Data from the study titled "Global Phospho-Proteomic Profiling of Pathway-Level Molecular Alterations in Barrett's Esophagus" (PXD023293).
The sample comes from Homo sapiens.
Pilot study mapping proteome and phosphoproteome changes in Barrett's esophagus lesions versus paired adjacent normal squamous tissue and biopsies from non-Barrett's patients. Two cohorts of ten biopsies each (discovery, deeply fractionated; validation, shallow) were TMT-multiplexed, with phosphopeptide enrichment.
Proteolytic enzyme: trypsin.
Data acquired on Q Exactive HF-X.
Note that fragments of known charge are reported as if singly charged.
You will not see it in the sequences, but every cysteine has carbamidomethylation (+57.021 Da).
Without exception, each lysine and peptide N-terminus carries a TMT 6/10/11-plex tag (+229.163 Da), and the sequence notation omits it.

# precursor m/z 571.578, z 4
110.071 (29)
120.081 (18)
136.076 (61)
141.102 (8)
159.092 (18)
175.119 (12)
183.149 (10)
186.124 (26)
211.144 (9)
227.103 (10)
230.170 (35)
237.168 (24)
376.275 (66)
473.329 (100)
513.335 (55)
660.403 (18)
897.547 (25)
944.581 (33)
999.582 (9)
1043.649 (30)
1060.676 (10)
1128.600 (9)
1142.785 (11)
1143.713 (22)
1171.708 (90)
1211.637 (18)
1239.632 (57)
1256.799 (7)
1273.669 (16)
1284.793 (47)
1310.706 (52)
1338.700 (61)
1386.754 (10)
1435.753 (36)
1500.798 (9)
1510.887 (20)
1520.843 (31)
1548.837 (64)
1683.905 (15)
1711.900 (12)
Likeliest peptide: SEWPREPQVPLYVPK (prob. 99%)
Monoisotopic mass: 2282.2829 Da; Bond coverage: 7 of 14; Protein: Epidermal growth factor receptor kinase substrate 8-like protein 2 (EPS8L2, Q9H6S3); Location: 404-418; Residues the ladder does not order: S1-Q8
Fragment ions: y1 at 376.275, y2 at 473.329, y2²⁺ at 237.168, b8 at 1239.632, b9 at 1338.700, b10 at 1435.753, b11 at 1548.837, b12 at 1711.900, a8 at 1211.637, a9 at 1310.706, a11 at 1520.843, a12 at 1683.905, internal PL-CO at 183.149, internal PL at 211.144, internal EP at 227.103, Y immonium at 136.076, W immonium at 159.092, cleaved tag at 230.170